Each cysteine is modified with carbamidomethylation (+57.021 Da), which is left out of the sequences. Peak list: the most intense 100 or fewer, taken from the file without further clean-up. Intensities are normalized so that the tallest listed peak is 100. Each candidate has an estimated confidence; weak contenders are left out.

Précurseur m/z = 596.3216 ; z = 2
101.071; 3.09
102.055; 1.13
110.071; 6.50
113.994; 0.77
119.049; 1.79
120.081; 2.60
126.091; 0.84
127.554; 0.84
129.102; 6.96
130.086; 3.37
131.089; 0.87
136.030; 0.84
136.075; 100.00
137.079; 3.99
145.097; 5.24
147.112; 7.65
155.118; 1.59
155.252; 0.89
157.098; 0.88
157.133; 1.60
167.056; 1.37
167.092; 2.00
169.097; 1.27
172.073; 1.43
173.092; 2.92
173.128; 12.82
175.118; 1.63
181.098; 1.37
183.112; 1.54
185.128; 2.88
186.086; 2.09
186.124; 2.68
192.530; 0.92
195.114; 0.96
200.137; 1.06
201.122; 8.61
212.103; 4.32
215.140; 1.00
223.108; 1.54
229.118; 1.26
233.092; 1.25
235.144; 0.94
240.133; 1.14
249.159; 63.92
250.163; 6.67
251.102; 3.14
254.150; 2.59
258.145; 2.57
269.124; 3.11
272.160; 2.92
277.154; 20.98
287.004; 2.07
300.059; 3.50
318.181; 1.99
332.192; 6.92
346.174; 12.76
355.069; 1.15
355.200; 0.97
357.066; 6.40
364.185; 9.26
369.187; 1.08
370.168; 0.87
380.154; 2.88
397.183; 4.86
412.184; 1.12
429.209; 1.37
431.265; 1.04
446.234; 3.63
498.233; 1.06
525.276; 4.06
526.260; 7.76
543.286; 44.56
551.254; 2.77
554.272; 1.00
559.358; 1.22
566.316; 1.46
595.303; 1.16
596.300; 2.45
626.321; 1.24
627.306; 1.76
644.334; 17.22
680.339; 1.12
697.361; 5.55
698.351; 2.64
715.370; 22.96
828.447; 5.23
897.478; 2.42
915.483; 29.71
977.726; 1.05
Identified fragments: imm. Q (101.07), y1-H2O (129.10), y1-NH3 (130.09), y1-NH3 M+1 (131.09), imm. Y (136.08), imm. Y M+1 (137.08), int. AT-CO (145.10), y1 (147.11), int. LA-CO (157.13), int. NG (172.07), int. AT (173.09), int. SL-CO (173.13), int. SL-H2O (183.11), int. LA (185.13), int. GQ (186.09), int. SL (201.12), int. PN (212.10), int. YS-CO (223.11), int. YS-H2O (233.09), a2 (249.16), a2 M+1 (250.16), int. YS (251.10), int. SLA-H2O (254.15), y2-NH3 (258.15), int. PNG (269.12), int. SLA (272.16), b2 (277.15), y3 (332.19), b3-H2O (346.17), b3 (364.19), int. TPNG (370.17), int. PNGQ (397.18), y4-NH3 (429.21), y4 (446.23), y5-NH3 (526.26), y5 (543.29), y6-H2O (626.32), y6-NH3 (627.31), y6 (644.33), y7-H2O (697.36), y7 (715.37), y8 (828.45), y9-H2O (897.48), y9 (915.48)
Best match: LYSLATPNGQK 0.99
PTMs: none | Molecular formula: C53H86N14O17 | Calculated monoisotopic mass: 1190.6295 Da | Precursor error: -0.7 ppm | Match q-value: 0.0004 | From protein: Glutathione S-transferase (DASC09_007790, A0AAV5QFL2) | Residues: 21-31 | Order taken from the database: L1-Y2, G9-Q10

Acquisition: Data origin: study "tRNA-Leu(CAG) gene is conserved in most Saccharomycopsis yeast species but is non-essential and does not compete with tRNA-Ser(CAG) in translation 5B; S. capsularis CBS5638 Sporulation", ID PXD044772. The sample analysed here came from Saccharomycopsis capsularis. Sample details: strain: CBS5638; material: cells; treatment: sporulation; time: 24 days; medium: YM agar. Proteins were digested with trypsin. Instrument = Q Exactive. Fragment m/z values are singly charged equivalents where a charge could be assigned, and as recorded otherwise.